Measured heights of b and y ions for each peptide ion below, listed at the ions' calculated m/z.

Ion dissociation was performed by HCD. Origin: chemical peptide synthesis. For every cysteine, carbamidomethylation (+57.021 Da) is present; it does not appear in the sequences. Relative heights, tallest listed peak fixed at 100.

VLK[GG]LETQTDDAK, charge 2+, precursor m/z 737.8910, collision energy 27
[147.113,7] [y1] [213.160,13] [b2] [218.150,20] [y2] [333.177,5] [y3] [448.204,4] [y4]
[455.298,54] [b3] [549.251,14] [y5] [568.382,17] [b4] [631.815,84] [y10++] [677.310,9] [y6]
[688.357,29] [y11++] [697.424,8] [b5] [778.358,34] [y7] [798.472,2] [b6] [907.400,63] [y8]
[926.531,4] [b7] [1020.484,100] [y9] [1257.632,4] [b10] [1262.622,27] [y10]

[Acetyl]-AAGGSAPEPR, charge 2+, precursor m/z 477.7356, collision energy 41
[175.119,22] [y1] [185.092,33] [b2] [242.114,26] [b3] [272.172,100] [y2] [299.135,9] [b4]
[401.214,3] [y3] [498.267,64] [y4] [569.304,17] [y5] [656.336,14] [y6] [713.358,20] [y7]
[770.379,32] [y8] [841.416,5] [y9]

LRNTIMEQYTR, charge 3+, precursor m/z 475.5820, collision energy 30
[175.119,21] [y1] [220.119,1] [y3++] [243.145,11] [b4++] [270.192,3] [b2] [276.167,22] [y2]
[299.687,2] [b5++] [384.235,7] [b3] [414.189,4] [y6++] [439.230,65] [y3] [485.283,100] [b4]
[567.289,80] [y4] [598.367,86] [b5] [656.327,1] [y10++] [696.331,89] [y5] [729.408,39] [b6]
[827.372,95] [y6] [858.450,15] [b7] [986.509,4] [b8]

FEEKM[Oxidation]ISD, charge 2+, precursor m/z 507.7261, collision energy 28
[134.045,29] [y1] [221.077,100] [y2] [277.118,91] [b2] [334.161,2] [y3] [341.149,5] [b5++]
[397.691,8] [b6++] [406.161,9] [b3] [441.207,50] [b7++] [481.196,7] [y4] [534.256,12] [b4]
[609.291,20] [y5] [681.291,28] [b5] [738.334,78] [y6] [794.375,44] [b6] [867.376,27] [y7]
[881.407,11] [b7]

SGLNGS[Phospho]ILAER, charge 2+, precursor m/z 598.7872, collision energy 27
[145.061,12] [b2] [175.119,40] [y1] [258.145,59] [b3] [304.162,36] [y2] [372.188,26] [b4]
[375.199,100] [y3] [429.209,7] [b5] [470.218,17] [y8++] [488.283,95] [y4] [526.760,28] [y9++]
[555.271,19] [y10++] [601.367,40] [y5] [768.365,25] [y6] [825.387,50] [y7] [939.430,89] [y8]